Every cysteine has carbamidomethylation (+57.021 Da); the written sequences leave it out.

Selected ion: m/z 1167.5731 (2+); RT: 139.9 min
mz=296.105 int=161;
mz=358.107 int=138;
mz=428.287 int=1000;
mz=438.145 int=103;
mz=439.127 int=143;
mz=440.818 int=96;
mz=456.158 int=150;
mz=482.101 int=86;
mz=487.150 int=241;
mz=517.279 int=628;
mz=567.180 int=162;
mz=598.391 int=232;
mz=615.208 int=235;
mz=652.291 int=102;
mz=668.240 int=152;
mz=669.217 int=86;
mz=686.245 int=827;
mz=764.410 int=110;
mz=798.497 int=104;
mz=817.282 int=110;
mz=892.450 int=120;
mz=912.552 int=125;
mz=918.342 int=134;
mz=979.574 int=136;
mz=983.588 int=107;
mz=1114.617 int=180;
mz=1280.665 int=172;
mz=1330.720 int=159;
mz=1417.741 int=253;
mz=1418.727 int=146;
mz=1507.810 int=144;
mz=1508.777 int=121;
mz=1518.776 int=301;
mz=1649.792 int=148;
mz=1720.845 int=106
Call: CYDQLFVQWDLLHVPCLK
Chance of being right: 0.90
Formula: C108H160N26O28S2 | Monoisotopic mass: 2333.1337 Da | Mass error: -0.9 ppm | Explained intensity: 19% | Backbone bonds with an ion: 5 of 17 | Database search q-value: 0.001 | From protein: Mannose-P-dolichol utilization defect 1 protein (MPDU1, O75352) | Protein positions: 22-39 | Taxon: Homo sapiens | Precursor neutral mass: 2333.132 Da | Order not shown by the fragments: C1-D3, L5-F6, V7-D10, L11-V14, P15-K18
Annotated peaks: 517.279 y4, 979.574 y8, 1507.810 y12, 439.127 b3 +CYD, 567.180 b4 +Q, 296.105 a2

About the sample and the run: Organism: Homo sapiens. Cleavage enzyme: trypsin. MS used: Orbitrap Fusion Lumos.